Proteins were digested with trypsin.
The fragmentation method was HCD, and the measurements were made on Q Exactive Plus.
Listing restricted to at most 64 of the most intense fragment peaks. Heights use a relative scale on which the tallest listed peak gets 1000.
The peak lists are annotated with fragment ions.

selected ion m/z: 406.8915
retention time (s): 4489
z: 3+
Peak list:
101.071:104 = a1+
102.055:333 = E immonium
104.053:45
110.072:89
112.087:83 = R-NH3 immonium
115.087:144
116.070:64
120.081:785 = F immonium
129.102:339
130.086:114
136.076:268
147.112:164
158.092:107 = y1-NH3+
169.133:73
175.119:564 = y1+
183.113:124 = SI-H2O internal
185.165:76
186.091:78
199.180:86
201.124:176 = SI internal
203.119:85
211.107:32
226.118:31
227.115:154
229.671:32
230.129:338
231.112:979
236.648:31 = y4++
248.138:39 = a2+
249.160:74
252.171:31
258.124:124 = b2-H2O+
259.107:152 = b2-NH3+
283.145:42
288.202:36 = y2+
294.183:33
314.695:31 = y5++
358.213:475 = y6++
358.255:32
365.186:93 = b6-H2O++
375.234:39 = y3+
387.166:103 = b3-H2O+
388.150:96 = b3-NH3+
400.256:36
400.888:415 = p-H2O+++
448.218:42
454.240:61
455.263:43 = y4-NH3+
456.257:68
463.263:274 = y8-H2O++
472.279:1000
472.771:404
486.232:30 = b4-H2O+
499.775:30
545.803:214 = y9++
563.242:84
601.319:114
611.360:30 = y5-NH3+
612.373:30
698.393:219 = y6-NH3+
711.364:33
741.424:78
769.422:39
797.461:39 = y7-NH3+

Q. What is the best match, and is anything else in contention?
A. QFEVSRPSIR
Match confidence: 99%